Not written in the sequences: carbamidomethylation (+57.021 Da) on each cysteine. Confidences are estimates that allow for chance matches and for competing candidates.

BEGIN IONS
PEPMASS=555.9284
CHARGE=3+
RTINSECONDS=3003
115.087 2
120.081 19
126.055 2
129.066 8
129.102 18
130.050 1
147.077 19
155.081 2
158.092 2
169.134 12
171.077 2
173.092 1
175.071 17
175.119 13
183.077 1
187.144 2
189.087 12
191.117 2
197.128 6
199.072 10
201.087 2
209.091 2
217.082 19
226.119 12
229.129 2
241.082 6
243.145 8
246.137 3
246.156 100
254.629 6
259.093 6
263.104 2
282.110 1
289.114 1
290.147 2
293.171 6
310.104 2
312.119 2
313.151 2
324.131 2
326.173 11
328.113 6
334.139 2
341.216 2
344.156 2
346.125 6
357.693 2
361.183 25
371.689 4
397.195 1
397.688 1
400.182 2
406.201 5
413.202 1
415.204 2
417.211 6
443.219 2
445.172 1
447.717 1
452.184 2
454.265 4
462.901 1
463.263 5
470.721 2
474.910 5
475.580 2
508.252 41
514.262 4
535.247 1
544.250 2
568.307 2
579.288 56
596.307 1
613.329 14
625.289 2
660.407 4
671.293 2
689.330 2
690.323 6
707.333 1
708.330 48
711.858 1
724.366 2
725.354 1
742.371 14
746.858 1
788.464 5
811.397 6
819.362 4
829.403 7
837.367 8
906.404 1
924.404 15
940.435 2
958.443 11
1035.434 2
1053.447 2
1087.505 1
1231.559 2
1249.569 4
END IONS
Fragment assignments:
* 175.119 = y1 +R
* 246.156 = y2 +A
* 361.183 = y3 +D
* 508.252 = y4 +F
* 254.629 = y4²⁺
* 579.288 = y5 +A
* 290.147 = y5²⁺
* 708.330 = y6 +E
* 837.367 = y7 +E
* 924.404 = y8 +S
* 1053.447 = y9 +E
* 1249.569 = y11 +PV
* 625.289 = y11²⁺
* 689.330 = y12²⁺ +K
* 175.071 = b2 +SS
* 289.114 = b3 +N
* 417.211 = b4 +K
* 514.262 = b5 +P
* 613.329 = b6 +V
* 742.371 = b7 +E
* 371.689 = b7²⁺
* 829.403 = b8 +S
* 415.204 = b8²⁺
* 958.443 = b9 +E
* 544.250 = b10²⁺ +E
* 158.092 = y1-NH3
* 229.129 = y2-NH3
* 344.156 = y3-NH3
* 690.323 = y6-H2O
* 819.362 = y7-H2O
* 1035.434 = y9-H2O
* 1231.559 = y11-H2O
* 400.182 = b4-NH3
* 596.307 = b6-NH3
* 724.366 = b7-H2O
* 811.397 = b8-H2O
* 406.201 = b8-H2O²⁺
* 940.435 = b9-H2O
* 470.721 = b9-H2O²⁺
* 535.247 = b10-H2O²⁺
* 147.077 = a2
* 169.134 = int. PV-CO
* 173.092 = int. EA-CO
* 183.077 = int. EA-H2O
* 189.087 = int. ES-CO
* 197.128 = int. PV
* 199.072 = int. ES-H2O
* 201.087 = int. EA
* 217.082 = int. ES
* 241.082 = int. EE-H2O
* 243.145 = int. NK
* 259.093 = int. EE
* 263.104 = int. FD
* 326.173 = int. PVE
* 328.113 = int. ESE-H2O
* 334.139 = int. AFD
* 346.125 = int. ESE
* 413.202 = int. PVES
* 454.265 = int. KPVE
* 671.293 = int. PVESEE
* 120.081 = imm. F
Candidates:
* SSNKPVESEEAFDAR: 99%
Modified residues: none | Molecular formula: C69H108N20O28 | Bonds covered: 13 of 14 | Observed mass: 1664.763 Da

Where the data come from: The sample originates from Nematostella vectensis. The protein sample was treated with trypsin for digestion. The mass spectrometer used was Q Exactive, with HCD as the fragmentation method.